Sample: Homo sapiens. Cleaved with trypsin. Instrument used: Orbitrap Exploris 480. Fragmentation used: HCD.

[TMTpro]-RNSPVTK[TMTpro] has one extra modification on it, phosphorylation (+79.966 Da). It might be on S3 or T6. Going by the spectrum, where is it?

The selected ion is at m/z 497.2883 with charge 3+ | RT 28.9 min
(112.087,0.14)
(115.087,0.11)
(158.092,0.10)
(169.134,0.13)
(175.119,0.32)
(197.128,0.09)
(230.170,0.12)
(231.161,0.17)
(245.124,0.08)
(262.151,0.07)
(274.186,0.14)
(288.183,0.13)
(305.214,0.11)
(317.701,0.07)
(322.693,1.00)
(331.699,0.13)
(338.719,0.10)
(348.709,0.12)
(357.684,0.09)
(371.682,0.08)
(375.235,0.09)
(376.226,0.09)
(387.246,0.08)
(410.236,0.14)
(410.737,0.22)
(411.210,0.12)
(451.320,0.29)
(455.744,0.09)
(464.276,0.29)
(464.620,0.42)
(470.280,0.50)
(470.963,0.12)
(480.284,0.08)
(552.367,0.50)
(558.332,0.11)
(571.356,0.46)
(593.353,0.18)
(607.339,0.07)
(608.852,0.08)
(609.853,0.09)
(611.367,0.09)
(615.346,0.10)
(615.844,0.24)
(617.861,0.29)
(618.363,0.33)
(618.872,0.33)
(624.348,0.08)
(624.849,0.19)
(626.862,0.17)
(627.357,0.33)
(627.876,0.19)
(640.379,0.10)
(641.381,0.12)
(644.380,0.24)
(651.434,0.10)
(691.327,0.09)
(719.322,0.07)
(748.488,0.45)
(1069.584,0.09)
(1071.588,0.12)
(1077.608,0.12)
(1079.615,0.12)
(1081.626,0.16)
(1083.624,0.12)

With the modification at S3, the peptide reads [TMTpro]-RNS[Phospho]PVTK[TMTpro]. Putting the modification on S3 matches y(2) at 552.367, y(3) at 651.434 and y(4) at 748.488; putting it on T6 does not.

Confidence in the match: probable, 90%
Marked peaks: [(112.087, "immonium R-NH3"), (231.161, "b(1) 2+"), (288.183, "b(2) 2+"), (305.214, "intact tag"), (322.693, "b(3)-H3PO4 2+"), (371.682, "b(3) 2+"), (451.320, "y(1)"), (464.620, "p-H3PO4 3+"), (552.367, "y(2)"), (558.332, "b(2)-NH3"), (644.380, "b(3)-H3PO4"), (651.434, "y(3)"), (748.488, "y(4)")]